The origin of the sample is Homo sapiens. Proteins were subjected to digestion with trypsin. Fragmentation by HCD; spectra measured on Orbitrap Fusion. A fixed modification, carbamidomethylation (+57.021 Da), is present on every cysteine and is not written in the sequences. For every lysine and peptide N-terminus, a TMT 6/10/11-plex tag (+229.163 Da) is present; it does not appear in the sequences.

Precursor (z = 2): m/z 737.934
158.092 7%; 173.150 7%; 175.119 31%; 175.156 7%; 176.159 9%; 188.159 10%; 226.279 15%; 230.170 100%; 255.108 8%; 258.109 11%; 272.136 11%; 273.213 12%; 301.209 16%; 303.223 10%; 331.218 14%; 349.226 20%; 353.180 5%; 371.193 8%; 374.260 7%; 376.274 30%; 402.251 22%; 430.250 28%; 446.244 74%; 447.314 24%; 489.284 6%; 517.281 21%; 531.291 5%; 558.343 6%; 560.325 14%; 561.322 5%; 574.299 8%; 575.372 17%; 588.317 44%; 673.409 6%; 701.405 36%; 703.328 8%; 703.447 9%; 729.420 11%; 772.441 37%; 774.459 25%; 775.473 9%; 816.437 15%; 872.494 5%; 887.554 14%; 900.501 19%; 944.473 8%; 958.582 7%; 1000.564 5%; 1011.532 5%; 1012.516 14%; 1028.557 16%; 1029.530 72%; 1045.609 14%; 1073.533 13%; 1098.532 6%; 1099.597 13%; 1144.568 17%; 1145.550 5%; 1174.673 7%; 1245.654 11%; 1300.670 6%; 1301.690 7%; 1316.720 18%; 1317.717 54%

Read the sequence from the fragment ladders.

The neutral mass calculated from the precursor m/z 737.934 and charge 2+ is 1473.853 Da.

y ladder, read from the C-terminal end, beginning with water plus a proton (19.018):
y1 376.274: +357.256 = K(+229.16)
y2 447.314: +71.040 = A
y3 575.372: +128.058 = Q
y5 774.459: +199.087 = possibly A + Q
y6 887.554: +113.095 = L/I
y7 958.582: +71.028 = A
y8 1045.609: +87.027 = S
The gap from the last y ion to the whole peptide (MH+) is 429.25, which corresponds to possibly A + E, after taking off the terminal +229.16

b series read N-terminus first; origin at a proton (1.007):
b1 301.209: +300.202 = A with the terminal +229.16
b2 430.250: +129.041 = E
b3 517.281: +87.031 = S
b4 588.317: +71.036 = A
b5 701.405: +113.088 = L/I
b6 772.441: +71.036 = A
b7 900.501: +128.060 = Q
b8 1028.557: +128.056 = Q
b9 1099.597: +71.040 = A
Remaining mass between the last b ion and MH+ - H2O: 357.25 = K(+229.16)

For the matched peptide, AESALAQQAK, the calculated mass is 1473.856 Da. The ladders do not distinguish L from I.

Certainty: 99%
Ion assignments: 376.274 -> y1; 447.314 -> y2; 575.372 -> y3; 774.459 -> y5; 887.554 -> y6; 958.582 -> y7; 1045.609 -> y8; 1174.673 -> y9; 301.209 -> b1; 430.250 -> b2; 517.281 -> b3; 588.317 -> b4; 701.405 -> b5; 772.441 -> b6; 900.501 -> b7; 1028.557 -> b8; 1099.597 -> b9; 558.343 -> y3-17; 1011.532 -> b8-17; 273.213 -> a1; 402.251 -> a2; 489.284 -> a3; 560.325 -> a4; 673.409 -> a5; 1000.564 -> a8; 729.420 -> parent-17(2+); 230.170 -> tag ion